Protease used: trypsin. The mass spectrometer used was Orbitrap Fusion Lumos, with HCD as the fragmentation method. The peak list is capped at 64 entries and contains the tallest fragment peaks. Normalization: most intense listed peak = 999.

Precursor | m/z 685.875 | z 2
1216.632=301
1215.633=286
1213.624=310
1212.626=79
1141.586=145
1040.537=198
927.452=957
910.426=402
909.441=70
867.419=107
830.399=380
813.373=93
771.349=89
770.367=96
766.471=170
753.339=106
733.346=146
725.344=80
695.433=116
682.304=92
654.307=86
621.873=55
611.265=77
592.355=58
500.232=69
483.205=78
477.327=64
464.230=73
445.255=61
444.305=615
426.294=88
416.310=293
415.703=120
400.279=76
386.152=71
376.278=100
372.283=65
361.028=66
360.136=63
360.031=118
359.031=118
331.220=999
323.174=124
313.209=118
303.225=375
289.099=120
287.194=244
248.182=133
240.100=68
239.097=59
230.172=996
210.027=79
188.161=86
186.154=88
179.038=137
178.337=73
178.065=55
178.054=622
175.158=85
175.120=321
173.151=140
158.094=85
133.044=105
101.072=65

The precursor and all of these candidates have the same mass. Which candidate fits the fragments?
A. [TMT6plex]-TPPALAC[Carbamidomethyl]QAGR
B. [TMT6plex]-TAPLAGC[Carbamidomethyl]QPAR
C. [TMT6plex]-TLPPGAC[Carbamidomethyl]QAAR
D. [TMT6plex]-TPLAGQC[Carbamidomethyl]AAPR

Option C, [TMT6plex]-TLPPGAC[Carbamidomethyl]QAAR. Matched ions (b and y): 3 for A, 3 for B, 12 for C and 5 for D.

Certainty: 99%
Labelled peaks:
101.072  Q immonium
133.044  C(cam) immonium
158.094  y1-NH3
175.120  y1
230.172  cleaved tag
289.099  internal C[Carbamidomethyl]Q
303.225  a1
323.174  internal PPGA
331.220  b1
360.136  internal AC[Carbamidomethyl]Q
386.152  internal PGAC[Carbamidomethyl]
415.703  y8++
416.310  a2
426.294  b2-H2O
444.305  b2
445.255  y4
464.230  y9++
483.205  internal PPGAC[Carbamidomethyl]
611.265  internal PPGAC[Carbamidomethyl]Q
695.433  b5
733.346  y7
766.471  b6
813.373  y8-NH3
830.399  y8
910.426  y9-NH3
927.452  y9
1040.537  y10